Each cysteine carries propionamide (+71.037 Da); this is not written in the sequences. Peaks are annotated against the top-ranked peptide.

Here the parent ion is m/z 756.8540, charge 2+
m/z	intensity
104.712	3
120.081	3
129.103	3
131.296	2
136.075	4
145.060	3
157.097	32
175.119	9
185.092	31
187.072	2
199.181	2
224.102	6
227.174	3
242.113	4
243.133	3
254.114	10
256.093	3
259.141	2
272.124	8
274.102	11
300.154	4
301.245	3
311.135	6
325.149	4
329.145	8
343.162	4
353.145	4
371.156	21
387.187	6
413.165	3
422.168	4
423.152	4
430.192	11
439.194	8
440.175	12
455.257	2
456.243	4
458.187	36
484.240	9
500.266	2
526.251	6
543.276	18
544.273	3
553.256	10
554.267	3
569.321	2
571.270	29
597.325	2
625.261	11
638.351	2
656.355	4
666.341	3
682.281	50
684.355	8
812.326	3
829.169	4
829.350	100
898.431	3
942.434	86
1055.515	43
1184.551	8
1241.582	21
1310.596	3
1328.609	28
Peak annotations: 175.119 y1 +R | 439.194 y3 +TM(diox) | 625.261 y5 +GE | 682.281 y6 +G | 829.350 y7 +F | 942.434 y8 +I | 1055.515 y9 +I | 1184.551 y10 +E | 1241.582 y11 +G | 1328.609 y12 +S | 185.092 b2 +SP | 272.124 b3 +S | 329.145 b4 +G | 458.187 b5 +E | 571.270 b6 +I | 684.355 b7 +I | 422.168 y3-NH3 | 812.326 y7-NH3 | 1310.596 y12-H2O | 254.114 b3-H2O | 311.135 b4-H2O | 440.175 b5-H2O | 553.256 b6-H2O | 666.341 b7-H2O | 157.097 a2 | 430.192 a5 | 543.276 a6 | 656.355 a7 | 145.060 internal-SG | 187.072 internal-GE | 199.181 internal-II-CO | 224.102 internal-PSG-H2O | 227.174 internal-II | 242.113 internal-PSG | 243.133 internal-EI | 256.093 internal-SGE-H2O | 274.102 internal-SGE | 300.154 internal-GEI | 371.156 internal-PSGE | 387.187 internal-SGEI | 484.240 internal-PSGEI | 597.325 internal-PSGEII | 120.081 immonium F
Candidates:
1. SPSGEIIFGGETM(diox)R - 90%
Modified residues: dioxidation on M13
Molecular formula: C63H101N17O24S
Calculated monoisotopic mass: 1511.6926 Da
Explained intensity: 91%
Neutral mass: 1511.693 Da

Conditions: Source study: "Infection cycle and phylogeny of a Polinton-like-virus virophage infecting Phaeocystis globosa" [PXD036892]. The sample: method: Q Exactive HF. Digestion: trypsin. Fragmentation technique: HCD.